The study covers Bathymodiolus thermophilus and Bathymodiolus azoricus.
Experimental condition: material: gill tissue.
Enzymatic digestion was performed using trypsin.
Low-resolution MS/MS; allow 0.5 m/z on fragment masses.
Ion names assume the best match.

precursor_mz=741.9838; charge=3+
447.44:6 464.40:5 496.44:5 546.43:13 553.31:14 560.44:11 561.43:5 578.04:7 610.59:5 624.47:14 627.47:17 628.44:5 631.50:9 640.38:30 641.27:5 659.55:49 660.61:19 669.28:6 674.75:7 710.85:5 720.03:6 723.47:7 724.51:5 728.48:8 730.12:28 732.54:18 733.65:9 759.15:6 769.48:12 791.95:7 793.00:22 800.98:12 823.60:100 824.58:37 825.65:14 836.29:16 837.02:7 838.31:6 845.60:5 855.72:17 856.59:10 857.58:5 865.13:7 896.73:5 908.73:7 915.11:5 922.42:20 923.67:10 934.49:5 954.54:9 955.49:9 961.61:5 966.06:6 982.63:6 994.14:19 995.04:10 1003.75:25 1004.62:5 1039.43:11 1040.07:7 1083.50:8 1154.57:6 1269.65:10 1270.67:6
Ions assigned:
y4: 496.44
y5: 553.31
y6: 640.38
y7: 769.48
y8: 955.49
y14++: 800.98
y17++: 1003.75
b5: 624.47
b8: 954.54
b9: 1083.50
b10: 1154.57
b10++: 578.04
b11: 1269.65
b12++: 728.48
b13++: 793.00
b15++: 865.13
b17++: 966.06
b18++: 1039.43
y14-H2O++: 791.95
y6 iso1: 641.27
Call: AFYEINSEEADWESGSDFK
Certainty: 0.99
Other contenders: n/a
Mods: none
Precursor error: +0.7 ppm
Explained intensity: 29%
Neutral mass: 2222.930 Da
Order not fixed by the main ion series: A1-F2, Y3-I5, N6-E8, S16-D17